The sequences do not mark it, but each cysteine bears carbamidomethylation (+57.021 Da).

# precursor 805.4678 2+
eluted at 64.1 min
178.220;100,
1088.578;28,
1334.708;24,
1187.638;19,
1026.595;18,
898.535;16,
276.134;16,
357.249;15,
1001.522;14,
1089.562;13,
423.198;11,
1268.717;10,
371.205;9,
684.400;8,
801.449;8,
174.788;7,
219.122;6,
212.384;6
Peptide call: ELVK[+114.0429]QGGLNLSPLK - highly likely
PTMs: a diglycine remnant of ubiquitin on K4
Calculated mass: 1608.9199 Da
Error: +0.7 ppm
Cleavages seen: 4 of 13
Protein's organism: Homo sapiens
Precursor neutral mass: 1608.921 Da
Order taken from the database: E1-L2, V3-K4, G6-S11, P12-K14
Fragment ions: 357.249 = y3 | 684.400 = y12²⁺ | 898.535 = y9 | 1026.595 = y10

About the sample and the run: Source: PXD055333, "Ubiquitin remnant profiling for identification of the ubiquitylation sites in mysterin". Organism: Homo sapiens. The sample: strain: HEK293T; material: cells; genotype: mysterin RING finger and RZ finger mutant (H4014N/H4509A) overexpression; extract: K-ε-GG ubiquitin remnant peptide enrichment. Proteins were proteolysed with trypsin. For these measurements the instrument was Orbitrap Fusion Lumos and fragmentation was done by HCD.